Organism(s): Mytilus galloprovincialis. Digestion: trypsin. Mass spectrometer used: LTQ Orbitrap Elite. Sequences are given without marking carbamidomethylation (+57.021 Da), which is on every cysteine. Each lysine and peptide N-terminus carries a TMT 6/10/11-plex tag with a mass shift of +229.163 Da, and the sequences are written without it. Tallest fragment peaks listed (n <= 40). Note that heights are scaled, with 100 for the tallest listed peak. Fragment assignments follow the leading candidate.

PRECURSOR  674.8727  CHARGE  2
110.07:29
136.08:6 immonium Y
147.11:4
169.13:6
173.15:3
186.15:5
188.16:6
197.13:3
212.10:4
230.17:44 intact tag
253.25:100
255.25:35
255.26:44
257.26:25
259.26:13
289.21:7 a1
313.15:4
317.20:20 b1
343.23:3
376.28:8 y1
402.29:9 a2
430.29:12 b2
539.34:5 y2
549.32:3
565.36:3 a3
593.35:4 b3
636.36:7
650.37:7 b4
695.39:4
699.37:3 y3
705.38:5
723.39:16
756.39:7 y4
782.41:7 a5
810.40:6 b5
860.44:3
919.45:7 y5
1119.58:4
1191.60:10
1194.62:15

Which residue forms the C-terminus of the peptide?
Lysine [K].

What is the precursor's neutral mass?
In daltons, 1347.731, from (m/z − 1.00728) × 2.

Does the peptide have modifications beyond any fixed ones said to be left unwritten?
No, nothing to report.

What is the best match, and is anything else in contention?
- SLYGCYK, probability 99%

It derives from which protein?
Myticin C (mync_MYTGA, A7DWX0), residues 40 to 46 (not unique: other genes encoding it, 36).

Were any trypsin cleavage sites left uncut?
The peptide contains none.

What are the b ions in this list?
b1, b2, b3, b4 and b5.

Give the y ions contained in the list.
y1, y2, y3, y4 and y5.